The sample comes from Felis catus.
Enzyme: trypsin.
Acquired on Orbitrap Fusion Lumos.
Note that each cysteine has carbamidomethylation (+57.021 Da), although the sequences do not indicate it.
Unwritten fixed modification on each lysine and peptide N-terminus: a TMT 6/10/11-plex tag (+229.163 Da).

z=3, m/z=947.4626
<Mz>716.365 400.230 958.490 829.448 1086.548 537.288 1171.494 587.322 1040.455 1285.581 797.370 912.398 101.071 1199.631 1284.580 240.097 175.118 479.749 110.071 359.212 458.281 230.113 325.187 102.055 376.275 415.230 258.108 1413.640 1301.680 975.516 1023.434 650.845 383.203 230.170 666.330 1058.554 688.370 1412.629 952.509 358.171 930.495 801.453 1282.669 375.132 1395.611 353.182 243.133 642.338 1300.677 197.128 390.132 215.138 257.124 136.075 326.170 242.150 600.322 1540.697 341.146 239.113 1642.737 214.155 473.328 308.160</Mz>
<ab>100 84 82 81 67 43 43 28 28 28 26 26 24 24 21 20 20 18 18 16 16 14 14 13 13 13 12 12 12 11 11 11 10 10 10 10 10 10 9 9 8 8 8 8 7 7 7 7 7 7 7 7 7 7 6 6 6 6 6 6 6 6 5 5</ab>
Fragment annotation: {"175.118": "y1 +R", "400.230": "y3 +PQ", "537.288": "y4 +H", "666.330": "y5 +E", "797.370": "y6 +M", "912.398": "y7 +D", "1040.455": "y8 +Q", "1171.494": "y9 +M", "1284.580": "y10 +L", "1412.629": "y11 +Q", "1540.697": "y12 +Q", "359.212": "b1 +E", "458.281": "b2 +V", "587.322": "b3 +E", "716.365": "b4 +E", "829.448": "b5 +L", "958.490": "b6 +E", "1086.548": "b7 +Q", "1199.631": "b8 +L", "1300.677": "b9 +T", "383.203": "y3-17", "1023.434": "y8-17", "1395.611": "y11-17", "1282.669": "b9-18", "688.370": "a4", "801.453": "a5", "930.495": "a6", "1058.554": "a7", "197.128": "int LT-18", "214.155": "int QL-28", "215.138": "int LT", "230.113": "int TQ", "240.097": "int EQ-18", "242.150": "int QL", "243.133": "int EL", "257.124": "int QQ", "258.108": "int EQ", "358.171": "int TQQ", "375.132": "int MQD", "101.071": "imm Q", "102.055": "imm E", "110.071": "imm H", "230.170": "tag ion", "1285.581": "y10 M+1", "1413.640": "y11 M+1"}
Candidates:
#1 EVEELEQLTQQLMQDMEHPQR - very high
Modifications: only the fixed ones; Elemental formula: C116[13C]4H195N32[15N]O42S2; Monoisotopic mass: 2839.3683 Da; Precursor mass error: -0.8 ppm; From protein: Zyxin (ZYX, A0ABI7YCF8); Organism: Felis catus; Neutral mass: 2839.366 Da; Residues whose order the peaks leave open: P19-Q20